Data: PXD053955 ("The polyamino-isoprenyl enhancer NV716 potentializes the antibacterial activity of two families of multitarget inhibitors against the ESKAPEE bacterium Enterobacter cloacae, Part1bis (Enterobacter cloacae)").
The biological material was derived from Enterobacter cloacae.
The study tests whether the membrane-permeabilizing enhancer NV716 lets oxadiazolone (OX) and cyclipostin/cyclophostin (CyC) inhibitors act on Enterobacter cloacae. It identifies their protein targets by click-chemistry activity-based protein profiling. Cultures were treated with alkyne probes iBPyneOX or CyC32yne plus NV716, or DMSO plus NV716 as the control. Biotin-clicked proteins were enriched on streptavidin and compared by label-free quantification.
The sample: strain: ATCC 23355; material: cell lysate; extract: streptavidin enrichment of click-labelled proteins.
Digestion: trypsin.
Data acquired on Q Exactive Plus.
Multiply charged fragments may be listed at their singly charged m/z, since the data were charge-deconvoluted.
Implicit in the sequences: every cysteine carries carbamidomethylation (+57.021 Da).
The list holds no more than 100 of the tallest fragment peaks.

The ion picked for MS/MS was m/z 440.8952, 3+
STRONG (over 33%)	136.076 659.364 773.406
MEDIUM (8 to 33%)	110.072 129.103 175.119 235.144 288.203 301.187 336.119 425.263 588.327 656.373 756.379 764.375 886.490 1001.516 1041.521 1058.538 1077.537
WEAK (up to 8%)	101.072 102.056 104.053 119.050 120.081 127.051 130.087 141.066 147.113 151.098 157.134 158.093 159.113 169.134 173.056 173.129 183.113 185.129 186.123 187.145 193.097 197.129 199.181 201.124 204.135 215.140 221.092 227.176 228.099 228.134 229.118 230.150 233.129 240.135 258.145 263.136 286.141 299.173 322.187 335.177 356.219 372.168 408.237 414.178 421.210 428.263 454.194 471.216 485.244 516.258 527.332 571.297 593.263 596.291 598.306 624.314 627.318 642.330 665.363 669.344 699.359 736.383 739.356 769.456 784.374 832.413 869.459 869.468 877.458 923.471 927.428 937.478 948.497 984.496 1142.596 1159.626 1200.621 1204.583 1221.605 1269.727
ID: VYGDLNAYHLR [high, 99%]
PTMs: none | Chemical formula: C60H89N17O17 | Monoisotopic mass: 1319.6622 Da | Precursor error: +1.2 ppm | Backbone bonds with an ion: 10 of 10 | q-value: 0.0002 | Measured neutral mass: 1319.664 Da | Residues the ladder does not order: none
Peaks accounted for: 110.07 is immonium H, 136.08 is immonium Y, 158.09 is y1-NH3, 173.06 is int. GD, 175.12 is y1, 193.10 is int. YG-CO, 201.12 is int. DL-CO, 221.09 is int. YG, 228.13 is int. LN, 229.12 is int. DL, 235.14 is a2, 263.14 is b2, 286.14 is int. GDL, 288.20 is y2, 299.17 is int. LNA, 336.12 is int. YGD, 372.17 is int. AYH, 408.24 is y3-NH3, 425.26 is y3, 571.30 is y4-NH3, 588.33 is y4, 659.36 is y5, 756.38 is y6-NH3, 773.41 is y6, 869.46 is y7-NH3, 886.49 is y7, 984.50 is y8-NH3, 1001.52 is y8, 1041.52 is y9-NH3, 1058.54 is y9, 1204.58 is y10-NH3, 1221.61 is y10